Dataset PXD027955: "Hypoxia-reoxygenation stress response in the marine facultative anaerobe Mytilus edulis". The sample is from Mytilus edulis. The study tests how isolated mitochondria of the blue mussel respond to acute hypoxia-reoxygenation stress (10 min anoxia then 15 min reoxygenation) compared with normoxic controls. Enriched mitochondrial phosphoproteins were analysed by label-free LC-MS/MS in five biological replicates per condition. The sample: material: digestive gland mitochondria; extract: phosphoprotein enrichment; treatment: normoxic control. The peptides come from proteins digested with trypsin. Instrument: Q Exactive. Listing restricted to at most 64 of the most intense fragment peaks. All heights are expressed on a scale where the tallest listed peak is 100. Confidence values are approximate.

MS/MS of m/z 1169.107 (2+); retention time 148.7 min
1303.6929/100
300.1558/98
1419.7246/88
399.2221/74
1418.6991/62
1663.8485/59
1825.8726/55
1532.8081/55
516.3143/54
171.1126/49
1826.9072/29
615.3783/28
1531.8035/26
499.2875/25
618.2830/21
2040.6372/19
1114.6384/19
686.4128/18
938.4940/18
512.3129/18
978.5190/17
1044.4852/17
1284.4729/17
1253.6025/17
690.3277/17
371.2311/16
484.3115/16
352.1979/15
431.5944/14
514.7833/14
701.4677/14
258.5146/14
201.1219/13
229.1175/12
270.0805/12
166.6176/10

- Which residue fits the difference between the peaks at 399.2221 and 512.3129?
  With a residue mass of 113.0841, leucine or isoleucine (L/I) matches the gap of 113.0908.

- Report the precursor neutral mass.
  Taking the proton mass 1.00728 off the m/z and then multiplying by 2 gives 2336.199 Da.

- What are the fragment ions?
  b2 171.1126, internal EV-CO 201.1219, internal EV 229.1175, b3 300.1558, y3-NH3 371.2311, b4 399.2221, a5 484.3115, y4-NH3 499.2875, b5 512.3129, y4 516.3143, y5 615.3783, y6 686.4128, y8 978.5190, y11 1303.6929, y12 1418.6991, y13 1531.8035, y15 1825.8726

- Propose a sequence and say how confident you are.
  GLEVIYMIDPIDEYAVQQLK (secure, 99%)

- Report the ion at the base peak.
  m/z 1303.6929 is y11: the last 11 residues (PIDEYAVQQLK), charge 1+.

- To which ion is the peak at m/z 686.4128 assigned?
  The ion y6 accounts for m/z 686.4128: the last 6 residues (AVQQLK), charge 1+.

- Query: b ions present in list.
  b2, b3, b4 and b5.